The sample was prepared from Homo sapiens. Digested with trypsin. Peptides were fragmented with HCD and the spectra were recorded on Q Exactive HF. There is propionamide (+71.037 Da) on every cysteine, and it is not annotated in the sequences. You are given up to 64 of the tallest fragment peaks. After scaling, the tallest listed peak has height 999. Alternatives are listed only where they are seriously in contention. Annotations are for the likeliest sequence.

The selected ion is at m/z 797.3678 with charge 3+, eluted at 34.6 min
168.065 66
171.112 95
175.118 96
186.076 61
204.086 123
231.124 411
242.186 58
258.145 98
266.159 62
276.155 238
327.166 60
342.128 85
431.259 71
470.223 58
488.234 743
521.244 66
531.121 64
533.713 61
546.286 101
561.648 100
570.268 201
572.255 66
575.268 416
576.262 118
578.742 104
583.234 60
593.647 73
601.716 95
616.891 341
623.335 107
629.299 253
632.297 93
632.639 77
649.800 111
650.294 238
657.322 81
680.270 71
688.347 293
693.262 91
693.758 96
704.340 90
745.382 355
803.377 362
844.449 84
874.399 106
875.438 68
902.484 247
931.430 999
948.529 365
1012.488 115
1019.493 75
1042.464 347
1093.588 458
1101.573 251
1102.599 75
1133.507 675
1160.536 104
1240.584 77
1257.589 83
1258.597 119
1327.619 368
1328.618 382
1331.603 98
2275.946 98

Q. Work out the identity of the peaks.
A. 276.155: y2; 488.234: y4; 575.268: y5; 688.347: y6; 803.377: y7; 874.399: y8; 931.430: y9; 1160.536: y11; 1257.589: y12; 629.299: y12++; 242.186: b2; 745.382: b6; 1133.507: b10; 1331.603: b12; 258.145: y2-H2O; 470.223: y4-H2O; 1042.464: y10-NH3; 521.244: y10-H2O++; 572.255: y11-NH3++; 327.166: int. PTQ; 342.128: int. EDP; 1258.597: y12 13C

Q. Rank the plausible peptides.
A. {"LKETCVSGEDPTQGADLSPDEK": "90%"}

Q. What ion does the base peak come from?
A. m/z 931.430 is assigned as y9, that is, the last 9 residues (GADLSPDEK), charge 1+.

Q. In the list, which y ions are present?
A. y2, y4, y5, y6, y7, y8, y9, y11 and y12.